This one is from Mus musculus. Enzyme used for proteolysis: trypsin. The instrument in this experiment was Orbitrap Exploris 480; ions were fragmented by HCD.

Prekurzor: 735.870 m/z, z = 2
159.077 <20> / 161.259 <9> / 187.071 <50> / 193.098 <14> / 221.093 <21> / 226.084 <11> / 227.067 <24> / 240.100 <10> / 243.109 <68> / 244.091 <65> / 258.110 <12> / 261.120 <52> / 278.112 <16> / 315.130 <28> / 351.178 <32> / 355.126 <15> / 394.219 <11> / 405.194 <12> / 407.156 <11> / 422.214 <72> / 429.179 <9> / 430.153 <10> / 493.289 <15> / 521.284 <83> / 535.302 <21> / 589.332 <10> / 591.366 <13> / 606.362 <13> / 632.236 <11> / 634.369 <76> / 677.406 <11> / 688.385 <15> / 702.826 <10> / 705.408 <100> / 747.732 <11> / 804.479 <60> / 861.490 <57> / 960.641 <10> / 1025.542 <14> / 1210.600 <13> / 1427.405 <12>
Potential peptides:
1. VNHAVLAVGYGEQN [very strong]
Elemental formula: C64H99N19O21
Calculated monoisotopic mass: 1469.7263 Da
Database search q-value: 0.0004
Source protein: Pro-cathepsin H (Ctsh, P49935)
Location: 277-290
Neutral mass: 1469.725 Da
Residues the ladder does not order: V1-H3, Y10-E12, Q13-N14
Peaks accounted for: internal GE-CO 159.077 | internal GE 187.071 | internal GY-CO 193.098 | internal GY 221.093 | internal EQ-H2O 240.100 | y2-H2O 243.109 | y2-NH3 244.091 | internal EQ 258.110 | y2 261.120 | internal GYG 278.112 | internal GEQ 315.130 | b3 351.178 | a4 394.219 | b4-NH3 405.194 | internal GYGE 407.156 | b4 422.214 | y4-H2O 429.179 | y4-NH3 430.153 | a5 493.289 | b5 521.284 | b6 634.369 | a7 677.406 | b7-NH3 688.385 | b7 705.408 | b8 804.479 | b9 861.490